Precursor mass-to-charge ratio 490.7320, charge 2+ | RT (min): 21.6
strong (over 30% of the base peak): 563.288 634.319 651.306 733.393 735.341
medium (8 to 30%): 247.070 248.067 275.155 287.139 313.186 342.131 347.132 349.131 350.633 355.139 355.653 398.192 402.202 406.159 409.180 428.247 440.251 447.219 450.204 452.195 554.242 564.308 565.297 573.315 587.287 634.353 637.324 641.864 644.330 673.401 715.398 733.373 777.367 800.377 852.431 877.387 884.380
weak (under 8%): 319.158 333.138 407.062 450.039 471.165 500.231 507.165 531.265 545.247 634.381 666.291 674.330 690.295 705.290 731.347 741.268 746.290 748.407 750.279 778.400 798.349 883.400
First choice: SC(+57.02)VAIMDGK
P(correct): 99%
Theoretical neutral mass: 979.4467 Da | Matched intensity: 32% | Bond coverage: 6 of 8 | From protein: Chaperone protein DnaK (dnaK, P20442) | Residues: 14-22 | Protein's organism: Caulobacter vibrioides
What each peak is:
* 248.067 = b2
* 319.158 = y3
* 347.132 = b3
* 447.219 = y8++
* 450.204 = y4
* 531.265 = b5
* 563.288 = y5
* 634.319 = y6
* 733.393 = y7

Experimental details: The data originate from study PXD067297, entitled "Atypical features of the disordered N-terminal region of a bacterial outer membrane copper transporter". The sample was obtained from Caulobacter vibrioides NA1000. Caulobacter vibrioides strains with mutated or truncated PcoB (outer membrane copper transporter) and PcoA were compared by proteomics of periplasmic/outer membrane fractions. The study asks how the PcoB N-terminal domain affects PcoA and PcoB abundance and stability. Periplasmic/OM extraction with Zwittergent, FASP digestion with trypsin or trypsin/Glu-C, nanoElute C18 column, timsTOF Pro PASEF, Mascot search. The sample: strain: NA1000; medium: PYE. The digesting enzyme was trypsin. Instrument for these spectra: timsTOF Pro.